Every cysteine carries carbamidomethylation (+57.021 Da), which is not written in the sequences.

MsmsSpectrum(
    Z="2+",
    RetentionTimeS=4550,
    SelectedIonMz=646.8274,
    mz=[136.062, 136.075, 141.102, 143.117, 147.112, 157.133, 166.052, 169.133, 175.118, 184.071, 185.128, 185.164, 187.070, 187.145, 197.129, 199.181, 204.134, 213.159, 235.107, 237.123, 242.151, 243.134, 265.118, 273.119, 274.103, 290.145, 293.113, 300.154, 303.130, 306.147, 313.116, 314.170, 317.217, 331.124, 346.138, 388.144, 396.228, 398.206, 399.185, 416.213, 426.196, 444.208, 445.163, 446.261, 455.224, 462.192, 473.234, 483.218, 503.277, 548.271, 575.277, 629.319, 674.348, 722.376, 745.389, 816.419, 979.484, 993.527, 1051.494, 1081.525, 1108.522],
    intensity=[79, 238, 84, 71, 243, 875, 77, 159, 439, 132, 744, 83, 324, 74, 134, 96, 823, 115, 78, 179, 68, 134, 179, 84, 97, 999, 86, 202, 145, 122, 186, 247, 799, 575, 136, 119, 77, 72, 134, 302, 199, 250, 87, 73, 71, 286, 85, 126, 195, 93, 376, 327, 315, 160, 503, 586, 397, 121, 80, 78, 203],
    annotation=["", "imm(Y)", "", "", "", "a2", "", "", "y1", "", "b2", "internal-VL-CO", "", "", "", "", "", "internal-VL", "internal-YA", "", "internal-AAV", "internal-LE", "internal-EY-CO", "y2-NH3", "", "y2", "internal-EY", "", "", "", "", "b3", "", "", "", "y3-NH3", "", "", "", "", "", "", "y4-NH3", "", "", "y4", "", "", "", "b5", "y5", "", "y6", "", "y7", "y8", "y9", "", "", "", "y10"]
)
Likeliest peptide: ALEYAAVLGN(+0.98)DR (0.99)
Elemental formula: C56H89N15O20
Monoisotopic mass: 1291.6408 Da
Mass error: -0.5 ppm
Intensity explained: 51%
Backbone bonds with an ion: 9 of 11
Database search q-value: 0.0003
From protein: Hydroxypyruvate isomerase (hyi1, Q1LMA8)
Precursor neutral mass: 1291.640 Da
Order not shown by the fragments: A1-L2, G9-N10

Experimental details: Sample from Cupriavidus metallidurans CH34. Ultrasonication, ultracentrifugation into soluble and membrane fractions, SP3 digestion with trypsin/Lys-C, C18 cleanup; 180 min nanoLC gradient, Orbitrap Exploris 480 with FAIMS, label-free. Experimental condition: medium: Tris-buffered mineral salt medium with sodium gluconate. Cleavage enzyme: trypsin. The instrument in this experiment was Orbitrap Exploris 480; ions were fragmented by HCD.